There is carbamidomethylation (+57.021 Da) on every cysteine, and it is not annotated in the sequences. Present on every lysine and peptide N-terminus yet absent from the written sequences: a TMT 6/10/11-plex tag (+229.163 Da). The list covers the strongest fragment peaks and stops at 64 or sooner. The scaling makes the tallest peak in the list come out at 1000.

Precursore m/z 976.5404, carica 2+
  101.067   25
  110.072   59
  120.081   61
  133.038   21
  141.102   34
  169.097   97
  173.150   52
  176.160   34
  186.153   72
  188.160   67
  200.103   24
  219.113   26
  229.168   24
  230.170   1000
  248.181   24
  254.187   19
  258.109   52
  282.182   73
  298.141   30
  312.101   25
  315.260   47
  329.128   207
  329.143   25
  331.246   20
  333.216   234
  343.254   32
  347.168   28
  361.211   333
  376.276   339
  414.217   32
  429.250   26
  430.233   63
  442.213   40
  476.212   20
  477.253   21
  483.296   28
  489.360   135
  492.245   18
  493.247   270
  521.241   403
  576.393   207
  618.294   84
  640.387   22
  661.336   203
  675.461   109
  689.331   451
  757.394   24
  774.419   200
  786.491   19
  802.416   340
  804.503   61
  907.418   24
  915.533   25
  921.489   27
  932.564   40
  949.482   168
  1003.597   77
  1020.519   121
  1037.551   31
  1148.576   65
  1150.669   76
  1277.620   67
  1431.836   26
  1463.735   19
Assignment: MCPAIFAQEVSLK - 99%
Elemental formula: C82[13C]8H148N18[15N]2O23S2
Precursor mass error: -0.7 ppm
Intensity explained: 87%
Bonds covered: 12 of 12
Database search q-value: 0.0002
From protein: PI-PLC X domain-containing protein 3 (PLCXD3, Q63HM9)
Protein positions: 170-182
Species: Homo sapiens
Precursor neutral mass: 1951.066 Da
Order not fixed by the main ion series: none
Fragment matches:
120.081: imm F
141.102: int. PA-CO
169.097: int. PA
200.103: int. AQ
219.113: int. FA
230.170: whole tag
258.109: int. QE
282.182: int. PAI
329.128: int. CPA
329.143: int. AQE
333.216: a1+
361.211: b1+
376.276: y1+
429.250: int. PAIF
442.213: int. CPAI
476.212: int. FAQE
489.360: y2+
493.247: a2+
521.241: b2+
576.393: y3+
618.294: b3+
661.336: a4+
675.461: y4+
689.331: b4+
774.419: a5+
786.491: y5-H2O+
802.416: b5+
804.503: y5+
915.533: y6-NH3+
921.489: a6+
932.564: y6+
949.482: b6+
1003.597: y7+
1020.519: b7+
1148.576: b8+
1150.669: y8+
1277.620: b9+
1431.836: y11+
1463.735: b11+

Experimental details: Taxon: Homo sapiens. The study measures time-resolved protein secretion of the hepatocyte cell lines HepG2 and HepaRG after acute-phase stimulation with IL1b or IL6, using short serum-free collection windows over several days. It also tests ADAM and matrix metalloprotease inhibitors, such as TAPI-0, for their effect on cell surface shedding. Samples were multiplexed with TMT labels. Sample conditions: material: secretome (cell culture supernatant). Proteins were proteolysed with trypsin. The spectra were recorded on Q Exactive.